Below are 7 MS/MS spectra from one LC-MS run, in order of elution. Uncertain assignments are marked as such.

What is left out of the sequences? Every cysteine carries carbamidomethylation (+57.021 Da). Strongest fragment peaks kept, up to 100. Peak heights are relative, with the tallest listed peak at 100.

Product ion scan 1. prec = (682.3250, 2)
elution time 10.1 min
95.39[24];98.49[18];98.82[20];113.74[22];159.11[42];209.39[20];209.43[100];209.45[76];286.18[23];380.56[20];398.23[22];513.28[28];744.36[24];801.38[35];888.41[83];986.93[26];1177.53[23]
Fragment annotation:
* 888.41 = y10
* 159.11 = a2
* 801.38 = y9
* 513.28 = y5
* 744.36 = y8
* 1177.53 = y13
What it could be:
* SVSTTSGGSSPGPSR: probable, 90%
Modifications: none; Chemical formula: C53H90N18O24; Error: -1.5 ppm; Matched intensity: 39%; Organism: Felis catus

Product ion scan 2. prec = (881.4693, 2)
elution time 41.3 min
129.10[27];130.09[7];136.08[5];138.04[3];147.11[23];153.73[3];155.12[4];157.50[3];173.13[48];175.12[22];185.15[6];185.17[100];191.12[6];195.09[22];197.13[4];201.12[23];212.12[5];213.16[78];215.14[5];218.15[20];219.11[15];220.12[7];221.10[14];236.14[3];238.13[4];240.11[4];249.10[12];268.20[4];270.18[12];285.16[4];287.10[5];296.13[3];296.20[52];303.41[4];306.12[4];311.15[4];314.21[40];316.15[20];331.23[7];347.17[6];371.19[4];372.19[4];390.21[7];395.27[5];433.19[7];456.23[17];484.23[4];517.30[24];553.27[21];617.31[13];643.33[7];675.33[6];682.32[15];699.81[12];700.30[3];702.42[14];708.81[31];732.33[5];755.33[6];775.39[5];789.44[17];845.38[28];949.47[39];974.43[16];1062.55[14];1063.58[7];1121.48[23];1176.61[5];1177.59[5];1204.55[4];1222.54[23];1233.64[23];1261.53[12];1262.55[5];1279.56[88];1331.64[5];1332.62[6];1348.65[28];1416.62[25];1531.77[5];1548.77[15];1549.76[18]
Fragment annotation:
* 185.17 = a2
* 213.16 = b2
* 296.20 = b3-H2O
* 314.21 = b3
* 949.47 = y9
* 1348.65 = y13
* 129.10 = y1-H2O
* 517.30 = y5
* 147.11 = y1
* 201.12 = y2-NH3
* 316.15 = int. TVD
* 218.15 = y2
* 1549.76 = y15 13C
* 789.44 = y8
* 1548.77 = y15
* 1062.55 = y10
* 702.42 = y7
* 617.31 = y12++
* 433.19 = int. CSGK
* 130.09 = y1-NH3
* 331.23 = y3
* 215.14 = int. IT
* 395.27 = b4-H2O
* 287.10 = int. DGN
* 1176.61 = y11
* 1331.64 = y13-NH3
* 371.19 = int. GELA
* 372.19 = int. GKGE
* 197.13 = int. IT-H2O
What it could be:
* VITVDGNICSGKGELAK at M+1: confident, 99%
Modifications: only the fixed ones; Chemical formula: C74H129N21O26S; Matched intensity: 49%; Organism: Felis catus

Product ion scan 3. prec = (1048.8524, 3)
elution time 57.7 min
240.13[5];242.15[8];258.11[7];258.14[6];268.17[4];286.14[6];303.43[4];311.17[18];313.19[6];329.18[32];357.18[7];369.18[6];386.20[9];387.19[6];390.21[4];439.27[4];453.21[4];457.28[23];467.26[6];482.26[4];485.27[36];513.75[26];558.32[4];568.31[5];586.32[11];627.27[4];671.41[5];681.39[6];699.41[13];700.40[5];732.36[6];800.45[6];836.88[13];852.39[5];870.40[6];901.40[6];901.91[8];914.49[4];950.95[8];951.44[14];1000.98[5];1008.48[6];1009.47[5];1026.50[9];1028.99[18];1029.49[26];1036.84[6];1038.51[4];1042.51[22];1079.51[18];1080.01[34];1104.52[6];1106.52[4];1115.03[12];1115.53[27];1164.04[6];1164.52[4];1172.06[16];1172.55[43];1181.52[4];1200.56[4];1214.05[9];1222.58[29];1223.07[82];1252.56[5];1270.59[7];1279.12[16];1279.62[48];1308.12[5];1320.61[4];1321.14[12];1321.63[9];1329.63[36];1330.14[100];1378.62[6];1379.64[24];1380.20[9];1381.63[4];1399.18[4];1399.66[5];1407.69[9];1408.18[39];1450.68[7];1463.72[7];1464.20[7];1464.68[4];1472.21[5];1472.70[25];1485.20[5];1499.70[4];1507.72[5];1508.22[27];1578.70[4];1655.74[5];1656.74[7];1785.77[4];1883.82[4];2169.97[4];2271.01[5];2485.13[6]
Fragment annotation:
* 1330.14 = y26++
* 1223.07 = y24++
* 1279.62 = y25++
* 1172.55 = y23++
* 1408.18 = y28++
* 485.27 = b5
* 1080.01 = y21++ 13C
* 329.18 = b3
* 1508.22 = y30++
* 1115.53 = y22++ 13C
* 1029.49 = y20++ 13C
* 513.75 = y9++
* 1472.70 = y29++
* 1379.64 = y27++
* 457.28 = a5
* 1042.51 = p-H2O+++
* 1028.99 = y20++
* 311.17 = b3-H2O
* 1079.51 = y21++
* 699.41 = b7
* 836.88 = y16++
* 1115.03 = y22++
* 1321.14 = y26-H2O++
* 586.32 = b6
* 1321.63 = y26-NH3++
* 386.20 = b4
* 1214.05 = y24-H2O++
* 1026.50 = y9
* 950.95 = y18++
* 901.91 = y17++ 13C
* 357.18 = int. AEGV
* 258.11 = int. AEG
* 1270.59 = y25-H2O++
* 1656.74 = y16-NH3 13C
* 1464.20 = y29-NH3++
* 369.18 = b4-NH3
* 258.14 = int. GVT
* 800.45 = b8
* 387.19 = int. EGVT
* 1008.48 = y9-H2O
* 467.26 = b5-H2O
* 286.14 = int. EGV
* 1164.04 = y23-NH3++
* 681.39 = b7-H2O
* 870.40 = y8
* 901.40 = y17++
* 1485.20 = b30++
* 1655.74 = y16-NH3
* 852.39 = y8-H2O
* 1009.47 = y9-NH3
* 1399.66 = y28-NH3++
* 240.13 = int. GVT-H2O
* 568.31 = b6-H2O
* 1252.56 = y12-NH3
* 1106.52 = y22-NH3++
* 627.27 = y5
* 1181.52 = y11-NH3
* 1399.18 = y28-H2O++
* 1883.82 = y18-NH3
* 453.21 = y3
* 1499.70 = y30-NH3++
What it could be:
* KAEGVTLTN(deam)ATGVVESTSQAGDRGSVSSYDR at M+1: possible, 60%
* KAEGVTLTNATGVVESTSQAGDRGSVSSYDR at M+2: unlikely, 30%
Organism: Felis catus

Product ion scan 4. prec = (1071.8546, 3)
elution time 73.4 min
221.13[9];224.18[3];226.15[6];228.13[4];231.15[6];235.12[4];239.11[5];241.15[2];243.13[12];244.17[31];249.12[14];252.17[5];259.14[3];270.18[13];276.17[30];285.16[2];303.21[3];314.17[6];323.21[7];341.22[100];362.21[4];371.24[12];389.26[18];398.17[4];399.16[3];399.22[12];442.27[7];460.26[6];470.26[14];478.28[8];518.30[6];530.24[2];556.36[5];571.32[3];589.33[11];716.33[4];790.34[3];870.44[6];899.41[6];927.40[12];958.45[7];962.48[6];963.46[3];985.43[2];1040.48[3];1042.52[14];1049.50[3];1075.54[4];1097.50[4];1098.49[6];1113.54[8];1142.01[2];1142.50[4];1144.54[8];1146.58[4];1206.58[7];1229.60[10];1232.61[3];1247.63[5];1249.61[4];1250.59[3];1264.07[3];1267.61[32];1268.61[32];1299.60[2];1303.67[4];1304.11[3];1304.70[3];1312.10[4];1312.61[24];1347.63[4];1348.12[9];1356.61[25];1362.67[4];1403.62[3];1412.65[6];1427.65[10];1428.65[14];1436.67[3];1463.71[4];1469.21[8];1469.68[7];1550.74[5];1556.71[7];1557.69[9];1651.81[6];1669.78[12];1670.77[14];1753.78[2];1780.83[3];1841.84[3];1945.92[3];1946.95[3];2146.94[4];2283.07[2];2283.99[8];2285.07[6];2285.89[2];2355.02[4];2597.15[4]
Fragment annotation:
* 341.22 = y3
* 1268.61 = y11
* 244.17 = y2
* 276.17 = b2
* 1312.61 = y23++
* 389.26 = b3
* 243.13 = int. LE
* 371.24 = b3-H2O
* 589.33 = b5
* 1229.60 = b11
* 1427.65 = b25-H2O++
* 1348.12 = y24++
* 1469.21 = y26++
* 478.28 = y4
* 1113.54 = y19++
* 323.21 = y3-H2O
* 1206.58 = y21++
* 442.27 = int. KLEA
* 226.15 = y2-H2O
* 1412.65 = y25++
* 314.17 = int. LEA
* 518.30 = b4
* 870.44 = y7
* 1098.49 = b10-H2O
* 235.12 = int. HP
* 1097.50 = y9-NH3
* 1250.59 = y11-H2O
* 571.32 = b5-H2O
* 1304.11 = b23++
* 1436.67 = b25++
* 259.14 = b2-NH3
* 1040.48 = y18-NH3++
* 1403.62 = y25-H2O++
* 1264.07 = y22++
* 530.24 = int. TYQH
What it could be:
* FKLEAPDADELPRAEFDPGQ(deam)DTYQHPPK at M+1: probable, 85%
Modifications: deamidation on Q20; Chemical formula: C144H210N36O48; Matched intensity: 51%; Organism: Felis catus

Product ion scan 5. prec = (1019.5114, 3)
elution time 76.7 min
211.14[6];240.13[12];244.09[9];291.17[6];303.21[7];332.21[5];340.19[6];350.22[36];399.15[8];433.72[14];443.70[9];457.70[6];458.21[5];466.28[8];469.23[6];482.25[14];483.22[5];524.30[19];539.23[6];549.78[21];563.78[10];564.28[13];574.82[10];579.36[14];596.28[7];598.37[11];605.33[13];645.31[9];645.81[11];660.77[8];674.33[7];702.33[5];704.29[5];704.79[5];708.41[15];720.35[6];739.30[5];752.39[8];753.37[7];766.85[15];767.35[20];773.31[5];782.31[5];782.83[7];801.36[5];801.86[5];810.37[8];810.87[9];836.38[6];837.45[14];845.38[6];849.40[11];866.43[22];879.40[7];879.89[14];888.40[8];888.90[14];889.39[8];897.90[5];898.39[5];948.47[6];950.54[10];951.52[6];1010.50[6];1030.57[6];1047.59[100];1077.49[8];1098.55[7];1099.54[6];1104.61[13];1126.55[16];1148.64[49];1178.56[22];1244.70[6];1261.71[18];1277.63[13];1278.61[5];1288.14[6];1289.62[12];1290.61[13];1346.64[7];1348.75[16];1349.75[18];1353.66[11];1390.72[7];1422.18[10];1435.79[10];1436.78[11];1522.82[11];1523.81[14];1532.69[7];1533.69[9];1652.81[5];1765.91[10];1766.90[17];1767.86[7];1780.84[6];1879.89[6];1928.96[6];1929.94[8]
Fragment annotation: nothing assigned
What it could be: no reliable match

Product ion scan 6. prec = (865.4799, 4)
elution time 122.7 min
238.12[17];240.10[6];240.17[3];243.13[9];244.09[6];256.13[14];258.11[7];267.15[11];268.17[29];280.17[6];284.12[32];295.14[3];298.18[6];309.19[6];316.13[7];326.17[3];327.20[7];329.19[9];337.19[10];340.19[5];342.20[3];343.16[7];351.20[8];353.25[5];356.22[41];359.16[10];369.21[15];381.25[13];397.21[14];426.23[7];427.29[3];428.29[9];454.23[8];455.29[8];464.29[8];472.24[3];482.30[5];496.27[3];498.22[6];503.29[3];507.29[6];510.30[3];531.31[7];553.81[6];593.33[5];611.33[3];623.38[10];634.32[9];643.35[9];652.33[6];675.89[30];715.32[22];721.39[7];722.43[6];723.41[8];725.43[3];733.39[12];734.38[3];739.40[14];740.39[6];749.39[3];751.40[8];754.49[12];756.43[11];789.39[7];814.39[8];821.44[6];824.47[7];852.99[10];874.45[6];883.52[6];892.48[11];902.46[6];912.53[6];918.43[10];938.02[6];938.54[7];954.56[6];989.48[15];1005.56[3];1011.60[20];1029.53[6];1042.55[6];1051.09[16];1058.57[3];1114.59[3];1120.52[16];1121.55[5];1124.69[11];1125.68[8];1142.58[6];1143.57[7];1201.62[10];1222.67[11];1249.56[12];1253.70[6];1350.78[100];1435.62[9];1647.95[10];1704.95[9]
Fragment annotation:
* 1350.78 = y13
* 356.22 = b3
* 284.12 = int. PEG
* 675.89 = y13++
* 268.17 = int. VPA
* 1011.60 = y10
* 238.12 = int. GPT-H2O
* 1051.09 = y21++
* 369.21 = int. LGPT
* 397.21 = int. EVPA
* 256.13 = int. GPT
* 381.25 = int. PAVL
* 754.49 = y7
* 1124.69 = y11
* 359.16 = int. TEQ
* 623.38 = b6
* 1647.95 = y16
* 852.99 = y17++
* 1704.95 = y17
* 428.29 = y4
* 455.29 = b4
* 454.23 = int. PEGLG
* 824.47 = y16++
* 258.11 = int. GAE
* 722.43 = b7
* 240.10 = int. GAE-H2O
* 883.52 = y8
* 954.56 = y9
* 938.02 = y19++
* 1253.70 = y12
* 280.17 = int. PTV-H2O
* 298.18 = int. PTV
* 1042.55 = y21-NH3++
* 340.19 = int. PEL
* 482.30 = int. PAVLT
* 725.43 = y14++
* 472.24 = int. LTEQ
* 427.29 = a4
* 326.17 = int. EVP
* 342.20 = int. LEV
What it could be:
* LLEVPAVLTEQYPEGLGPTVPELGAEGLRPLAK at M+2: likely, 80%
* LLEVPAVLTEQ(deam)YPEGLGPTVPELGAEGLRPLAK at M+1: unlikely, 15%

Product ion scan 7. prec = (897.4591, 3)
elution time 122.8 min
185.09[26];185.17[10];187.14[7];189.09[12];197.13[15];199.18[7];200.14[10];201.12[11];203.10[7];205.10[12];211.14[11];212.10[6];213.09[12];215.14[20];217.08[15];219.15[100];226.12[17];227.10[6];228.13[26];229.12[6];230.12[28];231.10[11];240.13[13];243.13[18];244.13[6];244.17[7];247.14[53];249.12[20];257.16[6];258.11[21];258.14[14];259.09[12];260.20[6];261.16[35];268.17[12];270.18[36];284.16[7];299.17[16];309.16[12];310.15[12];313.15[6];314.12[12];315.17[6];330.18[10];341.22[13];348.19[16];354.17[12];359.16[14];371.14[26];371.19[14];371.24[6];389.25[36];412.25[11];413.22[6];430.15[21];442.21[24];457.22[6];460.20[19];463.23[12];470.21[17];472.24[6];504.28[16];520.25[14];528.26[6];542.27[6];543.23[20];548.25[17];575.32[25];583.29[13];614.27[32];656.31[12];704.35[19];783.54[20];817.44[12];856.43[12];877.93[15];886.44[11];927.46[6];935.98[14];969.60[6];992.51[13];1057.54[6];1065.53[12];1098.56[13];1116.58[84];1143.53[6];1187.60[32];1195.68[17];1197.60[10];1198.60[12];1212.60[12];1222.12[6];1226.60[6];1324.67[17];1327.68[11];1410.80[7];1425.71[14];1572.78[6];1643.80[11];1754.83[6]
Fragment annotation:
* 219.15 = a2
* 1116.58 = y11
* 247.14 = b2
* 389.25 = y4
* 261.16 = y3
* 1187.60 = y12
* 575.32 = y6
* 460.20 = int. TTQE
* 704.35 = y7
* 1324.67 = y13
* 504.28 = y5
* 348.19 = b3
* 299.17 = int. VQA
* 877.93 = y17-NH3++
* 359.16 = int. TQE
* 371.19 = int. QEL
* 1425.71 = y14
* 935.98 = y18++
* 240.13 = int. APA
* 992.51 = y19++
* 1098.56 = y11-H2O
* 341.22 = int. LVQ
* 310.15 = int. THA
* 817.44 = y8
* 1643.80 = y16
* 412.25 = int. LVQA
* 886.44 = y17++
* 330.18 = b3-H2O
* 542.27 = int. PAMLE
* 413.22 = int. PAML
* 244.13 = y3-NH3
* 457.22 = int. AFTH
* 472.24 = int. TQEL
* 1754.83 = y17-NH3
* 927.46 = y18-NH3++
* 1572.78 = y15
* 315.17 = int. ADK
* 1222.12 = y23++
* 371.24 = y4-H2O
What it could be:
* VFTTQELVQAFTHAPAMLEADKGGK at M+1: probable, 95%
Modifications: none; Chemical formula: C120H189N31O37S; Matched intensity: 47%; Organism: Felis catus

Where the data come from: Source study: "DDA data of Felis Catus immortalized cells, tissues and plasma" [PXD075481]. Sample organism: Felis catus. Experimental condition: material: brain tissue; health: healthy. Peptides were generated by digestion with trypsin. These are HCD spectra acquired on Q Exactive HF.